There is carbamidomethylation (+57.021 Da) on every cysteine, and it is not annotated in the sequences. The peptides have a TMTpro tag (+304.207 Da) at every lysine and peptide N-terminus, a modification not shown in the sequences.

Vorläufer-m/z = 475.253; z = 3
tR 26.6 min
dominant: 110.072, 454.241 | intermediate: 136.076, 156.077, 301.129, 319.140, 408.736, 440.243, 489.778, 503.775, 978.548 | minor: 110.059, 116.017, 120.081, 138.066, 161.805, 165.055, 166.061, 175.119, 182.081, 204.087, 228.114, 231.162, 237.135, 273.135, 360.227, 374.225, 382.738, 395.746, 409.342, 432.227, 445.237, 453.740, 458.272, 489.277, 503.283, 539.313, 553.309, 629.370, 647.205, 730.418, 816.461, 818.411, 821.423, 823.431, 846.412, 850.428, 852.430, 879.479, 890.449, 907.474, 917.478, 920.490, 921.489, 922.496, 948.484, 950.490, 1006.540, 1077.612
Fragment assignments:
182.081,y1
319.140,y2
231.162,b1^2
374.225,b4^2
907.474,b5
454.241,b5^2
1006.540,b6
503.775,b6^2
553.309,b7^2
301.129,y2-H2O
629.370,b3-NH3
730.418,b4-NH3
890.449,b5-NH3
445.237,b5-H2O^2
879.479,a5
978.548,a6
237.135,int(VH)
110.072,imm H
136.076,imm Y
Matches:
  RGQTCVVHY, probability 99%
Mods: only the fixed ones
Calculated monoisotopic mass: 1422.7363 Da
Explained intensity: 63%
Protein: Peptidyl-prolyl cis-trans isomerase FKBP1A (FKBP1A, P62942)
Location: 19-27
Species: Homo sapiens
Neutral mass: 1422.737 Da
Cleavage: one end was not made by the enzyme
Order not shown by the fragments: G2-T4

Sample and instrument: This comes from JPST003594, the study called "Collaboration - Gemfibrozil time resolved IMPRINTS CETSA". The sample is from Homo sapiens. Recorded for this sample: strain: PC3; fraction: 7. Digestion protease: trypsin. Acquisition details: instrument Q Exactive, fragmentation HCD.